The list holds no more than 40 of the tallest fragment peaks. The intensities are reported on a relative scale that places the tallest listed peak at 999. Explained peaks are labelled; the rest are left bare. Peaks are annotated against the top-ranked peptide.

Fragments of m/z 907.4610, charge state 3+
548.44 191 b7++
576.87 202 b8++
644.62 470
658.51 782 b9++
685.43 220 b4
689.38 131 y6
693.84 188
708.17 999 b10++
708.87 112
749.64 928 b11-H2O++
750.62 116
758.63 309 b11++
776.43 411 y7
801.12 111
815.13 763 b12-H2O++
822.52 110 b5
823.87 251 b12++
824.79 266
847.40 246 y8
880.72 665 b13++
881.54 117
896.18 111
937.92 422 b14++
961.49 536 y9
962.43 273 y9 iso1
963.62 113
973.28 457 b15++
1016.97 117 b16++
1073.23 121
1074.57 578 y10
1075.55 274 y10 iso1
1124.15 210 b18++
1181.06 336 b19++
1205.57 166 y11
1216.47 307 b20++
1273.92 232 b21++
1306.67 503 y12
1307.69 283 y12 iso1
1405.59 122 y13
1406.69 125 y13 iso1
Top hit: [TMT6plex]-VDLQHLC[Carbamidomethyl]GYVTMLNASSQLADR - very strong, 99%
Mods: a TMT 6/10/11-plex tag on the N-terminus and carbamidomethylation on C7 | Elemental formula: C113[13C]4H191N32[15N]O37S2 | Theoretical neutral mass: 2719.3625 Da | Intensity explained: 87% | Bonds covered: 16 of 21 | Taxon: Homo sapiens | Order not shown by the fragments: V1-Q4, L6-C7, S17-Q18

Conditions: In terms of species, the sample is from Homo sapiens. Conditions of this sample: fraction: 2. The proteins had been digested by trypsin. Fragmentation: CID; instrument: Orbitrap Fusion Lumos. The fragment scans are low resolution (about ±0.5 m/z).